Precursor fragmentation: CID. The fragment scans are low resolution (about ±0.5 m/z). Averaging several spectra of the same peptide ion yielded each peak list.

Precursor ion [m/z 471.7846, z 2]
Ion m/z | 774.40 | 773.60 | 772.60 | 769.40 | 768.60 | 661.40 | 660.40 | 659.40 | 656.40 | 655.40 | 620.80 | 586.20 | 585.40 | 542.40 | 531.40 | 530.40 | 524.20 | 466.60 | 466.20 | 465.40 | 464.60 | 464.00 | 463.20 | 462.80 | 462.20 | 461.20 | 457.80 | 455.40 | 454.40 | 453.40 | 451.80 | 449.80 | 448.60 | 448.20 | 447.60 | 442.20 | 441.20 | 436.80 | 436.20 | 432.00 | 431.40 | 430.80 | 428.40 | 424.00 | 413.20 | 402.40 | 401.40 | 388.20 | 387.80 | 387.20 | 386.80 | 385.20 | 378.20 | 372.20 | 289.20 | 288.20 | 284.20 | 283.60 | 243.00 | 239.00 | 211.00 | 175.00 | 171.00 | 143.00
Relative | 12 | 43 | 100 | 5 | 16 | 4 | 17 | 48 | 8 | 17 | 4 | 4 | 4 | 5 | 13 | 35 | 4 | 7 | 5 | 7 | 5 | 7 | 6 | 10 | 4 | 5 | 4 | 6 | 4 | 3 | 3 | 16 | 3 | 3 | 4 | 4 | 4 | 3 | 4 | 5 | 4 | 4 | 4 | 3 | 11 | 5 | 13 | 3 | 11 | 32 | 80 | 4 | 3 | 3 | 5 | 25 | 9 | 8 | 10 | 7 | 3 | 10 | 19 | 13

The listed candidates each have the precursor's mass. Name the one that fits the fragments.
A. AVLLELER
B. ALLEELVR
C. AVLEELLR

C.

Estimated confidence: high, 99%
Labelled peaks: 175.00 -> y(1)+; 288.20 -> y(2)+; 401.40 -> y(3)+; 530.40 -> y(4)+; 659.40 -> y(5)+; 772.60 -> y(6)+; 386.80 -> y(6)++; 171.00 -> b(2)+; 284.20 -> b(3)+; 413.20 -> b(4)+; 542.40 -> b(5)+; 655.40 -> b(6)+; 768.60 -> b(7)+; 524.20 -> b(5)-H2O+; 143.00 -> a(2)+; 462.80 -> prec-H2O++; 402.40 -> y(3)+ iso1; 531.40 -> y(4)+ iso1; 656.40 -> b(6)+ iso1; 660.40 -> y(5)+ iso1; 769.40 -> b(7)+ iso1; 773.60 -> y(6)+ iso1